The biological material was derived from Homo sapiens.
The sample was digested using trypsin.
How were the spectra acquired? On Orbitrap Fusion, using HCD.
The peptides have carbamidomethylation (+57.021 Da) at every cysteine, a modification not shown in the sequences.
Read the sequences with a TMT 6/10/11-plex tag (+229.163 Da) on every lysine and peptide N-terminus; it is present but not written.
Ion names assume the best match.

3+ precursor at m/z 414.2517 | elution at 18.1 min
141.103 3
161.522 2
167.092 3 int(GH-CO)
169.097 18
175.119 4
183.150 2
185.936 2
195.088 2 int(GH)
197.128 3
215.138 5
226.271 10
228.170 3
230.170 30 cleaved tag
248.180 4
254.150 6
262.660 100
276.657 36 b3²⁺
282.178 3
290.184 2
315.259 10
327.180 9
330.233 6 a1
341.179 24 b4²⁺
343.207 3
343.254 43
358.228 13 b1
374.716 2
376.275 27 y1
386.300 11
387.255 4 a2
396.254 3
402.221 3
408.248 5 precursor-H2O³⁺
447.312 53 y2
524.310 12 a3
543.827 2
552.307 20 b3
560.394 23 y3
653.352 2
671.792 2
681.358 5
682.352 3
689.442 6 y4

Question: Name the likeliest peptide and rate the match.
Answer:
  QGHELAK - very high, 98%

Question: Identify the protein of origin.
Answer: Erbin (ERBIN, Q96RT1), residues 1313 to 1319 (not unique: other genes encoding it, 1).

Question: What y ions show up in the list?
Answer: y1, y2, y3 and y4.

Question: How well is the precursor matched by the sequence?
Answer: By calculation the m/z is 414.2520, which means an error of -0.7 ppm.